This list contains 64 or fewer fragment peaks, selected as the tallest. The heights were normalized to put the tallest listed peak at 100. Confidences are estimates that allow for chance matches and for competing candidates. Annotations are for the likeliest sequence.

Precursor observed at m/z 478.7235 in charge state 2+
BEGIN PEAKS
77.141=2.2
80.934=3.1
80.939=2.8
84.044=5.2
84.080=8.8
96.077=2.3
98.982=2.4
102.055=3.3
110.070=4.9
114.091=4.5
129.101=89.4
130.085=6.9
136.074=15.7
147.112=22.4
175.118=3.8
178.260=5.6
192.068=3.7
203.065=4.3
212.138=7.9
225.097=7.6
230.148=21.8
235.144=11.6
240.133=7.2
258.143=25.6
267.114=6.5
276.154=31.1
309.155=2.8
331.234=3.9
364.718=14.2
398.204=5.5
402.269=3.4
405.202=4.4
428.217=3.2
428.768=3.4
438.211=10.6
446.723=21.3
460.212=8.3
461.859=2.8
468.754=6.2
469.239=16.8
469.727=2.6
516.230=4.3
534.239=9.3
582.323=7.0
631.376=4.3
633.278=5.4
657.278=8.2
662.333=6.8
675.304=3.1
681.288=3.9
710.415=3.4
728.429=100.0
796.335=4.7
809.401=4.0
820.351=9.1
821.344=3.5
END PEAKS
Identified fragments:
- 129.101: y1-H2O
- 276.154: y2
- 258.143: y2-H2O
- 147.112: y1
- 446.723: precursor-CH4SO^2
- 534.239: y4
- 84.080: imm K-NH3
- 130.085: y1-NH3
- 662.333: y5
- 267.114: a2
- 84.044: imm E-H2O
- 516.230: y4-H2O
- 809.401: y6
- 681.288: b5
- 102.055: imm E
Call: M[Oxidation]FKEEEK (very high, 99%)
Molecular formula: C41H65N9O15S; Monoisotopic mass: 955.4321 Da; Explained intensity: 42%; Bond coverage: 5 of 6; Order not fixed by the main ion series: none

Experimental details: The proteins had been digested by trypsin. MS/MS fragmentation: HCD.